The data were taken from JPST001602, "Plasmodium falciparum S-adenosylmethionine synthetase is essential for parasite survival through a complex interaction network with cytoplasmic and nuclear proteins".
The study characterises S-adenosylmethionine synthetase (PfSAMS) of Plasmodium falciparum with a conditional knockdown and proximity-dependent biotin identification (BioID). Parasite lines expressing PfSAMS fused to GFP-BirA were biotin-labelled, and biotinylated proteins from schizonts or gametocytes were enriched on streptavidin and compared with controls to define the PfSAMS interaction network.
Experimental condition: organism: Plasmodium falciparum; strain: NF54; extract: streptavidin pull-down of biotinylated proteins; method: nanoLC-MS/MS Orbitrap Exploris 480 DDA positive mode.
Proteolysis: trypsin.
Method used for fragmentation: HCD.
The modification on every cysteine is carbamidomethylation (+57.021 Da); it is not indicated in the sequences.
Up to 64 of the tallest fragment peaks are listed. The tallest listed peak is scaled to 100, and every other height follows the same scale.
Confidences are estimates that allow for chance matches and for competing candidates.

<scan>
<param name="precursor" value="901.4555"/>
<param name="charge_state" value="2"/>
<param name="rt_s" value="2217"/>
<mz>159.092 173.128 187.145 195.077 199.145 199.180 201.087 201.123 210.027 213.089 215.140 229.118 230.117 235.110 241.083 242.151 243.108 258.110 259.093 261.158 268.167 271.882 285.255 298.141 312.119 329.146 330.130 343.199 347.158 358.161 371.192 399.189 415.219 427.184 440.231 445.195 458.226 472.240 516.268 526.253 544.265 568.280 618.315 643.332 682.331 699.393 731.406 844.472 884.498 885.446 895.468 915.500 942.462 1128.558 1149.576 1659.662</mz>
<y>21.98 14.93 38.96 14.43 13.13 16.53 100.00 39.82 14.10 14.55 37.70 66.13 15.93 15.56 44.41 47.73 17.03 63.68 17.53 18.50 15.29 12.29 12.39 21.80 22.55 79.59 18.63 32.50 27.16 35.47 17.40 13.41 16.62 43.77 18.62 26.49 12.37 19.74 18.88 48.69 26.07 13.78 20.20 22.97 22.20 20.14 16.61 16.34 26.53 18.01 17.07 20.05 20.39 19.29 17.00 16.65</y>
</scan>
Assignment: VEESVVNQGWITLQEA
Conf.: near certain
Other contenders: none
Modifications: none | Formula: C79H124N20O28 | Intensity explained: 68% | Neutral mass: 1800.896 Da | Order not shown by the fragments: V1-E2, N7-Q8, I11-L13, Q14-A16
Explained peaks: {"immonium W": 159.092, "internal IT-CO": 187.145, "internal VV": 199.145, "y2-H2O": 201.087, "a2": 201.123, "internal IT": 215.140, "b2": 229.118, "internal QE-CO": 230.117, "internal EE-H2O": 241.083, "internal LQ": 242.151, "internal QE": 258.110, "internal EE": 259.093, "y3-H2O": 329.146, "y3-NH3": 330.130, "internal TLQ": 343.199, "y3": 347.158, "b3": 358.161, "internal LQE": 371.192, "internal ESVV": 415.219, "b4-H2O": 427.184, "b4": 445.195, "internal TLQE": 472.240, "a5": 516.268, "b5-H2O": 526.253, "b5": 544.265, "b6": 643.332, "b8": 885.446, "b9": 942.462, "b10": 1128.558}